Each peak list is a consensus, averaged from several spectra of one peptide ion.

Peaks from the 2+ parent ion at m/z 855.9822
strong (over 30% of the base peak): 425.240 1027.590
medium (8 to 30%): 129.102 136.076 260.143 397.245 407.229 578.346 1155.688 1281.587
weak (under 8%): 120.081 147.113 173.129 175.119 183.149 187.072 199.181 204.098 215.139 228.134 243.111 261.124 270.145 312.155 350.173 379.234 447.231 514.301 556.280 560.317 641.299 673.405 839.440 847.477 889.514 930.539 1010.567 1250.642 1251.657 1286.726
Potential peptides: {"E[Glu->pyro-Glu]ISLMKPGSLLINASR": 0.99}
Modified residues: cyclisation to pyroglutamate on E1
Elemental formula: C75H131N21O22S
Calculated mass: 1709.9498 Da
Organism: Escherichia coli
Explained peaks: 1027.590 is y10, 425.240 is b4, 407.229 is b4-H2O, 397.245 is a4, 260.143 is int MK, 1155.688 is y11, 578.346 is y11++, 175.119 is y1, 312.155 is b3, 1286.726 is y12, 930.539 is y9, 556.280 is b5, 447.231 is y4, 228.134 is int IN, 1010.567 is y10-NH3, 514.301 is y10++, 847.477 is p-NH3++, 560.317 is y5, 673.405 is y6

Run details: Source organism: Escherichia coli. Fragmentation type: HCD.